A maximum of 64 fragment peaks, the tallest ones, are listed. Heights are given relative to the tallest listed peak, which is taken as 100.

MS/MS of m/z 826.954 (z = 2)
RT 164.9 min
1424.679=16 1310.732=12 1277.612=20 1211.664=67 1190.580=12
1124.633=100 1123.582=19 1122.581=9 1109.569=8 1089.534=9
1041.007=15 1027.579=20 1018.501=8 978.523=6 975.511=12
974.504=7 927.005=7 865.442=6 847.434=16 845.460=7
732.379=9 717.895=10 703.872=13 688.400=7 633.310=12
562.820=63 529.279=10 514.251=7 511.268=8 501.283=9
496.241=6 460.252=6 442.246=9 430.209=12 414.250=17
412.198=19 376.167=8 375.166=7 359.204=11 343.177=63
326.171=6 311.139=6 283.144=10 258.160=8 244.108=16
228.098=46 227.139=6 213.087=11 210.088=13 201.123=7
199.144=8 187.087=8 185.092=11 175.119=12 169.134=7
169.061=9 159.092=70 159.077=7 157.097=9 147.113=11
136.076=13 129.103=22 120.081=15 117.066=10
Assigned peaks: y1 +K 147.113, y7 688.400, y10 +PLE 1027.579, y11 +P 1124.633, y11++ 562.820, y12 +S 1211.664, y13 +V 1310.732, b2 +VG 157.097, b3 +W 343.177, b4 +V 442.246, b5 +S 529.279, b11 1123.582, b5-H2O 511.268, b13-NH3 1277.612, a2 129.103, a4 414.250, a5 501.283, internal SP 185.092, internal GW 244.108, internal GWVS 430.209, immonium W 159.092
Hits:
1. VGWVSPPLESANGVIK, probability 99%
Monoisotopic mass: 1651.8934 Da | Cleavages seen: 8 of 15 | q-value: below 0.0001 | Measured neutral mass: 1651.893 Da | Order not fixed by the main ion series: V1-G2, P7-E9, S10-A11, N12-I15
Probably co-isolated: SASPSVFSDLSLTPSR (2+), giving b2 159.077, y1 175.119, y3 359.204, y4 460.252, y9 975.511, y10 1122.581

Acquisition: This one is from Drosophila melanogaster. The sample: strain: S2R+; material: cells; genotype: control knockdown (lacZ dsRNA). Peptides were generated by digestion with trypsin. Note that the data were acquired on Q Exactive Plus with HCD fragmentation.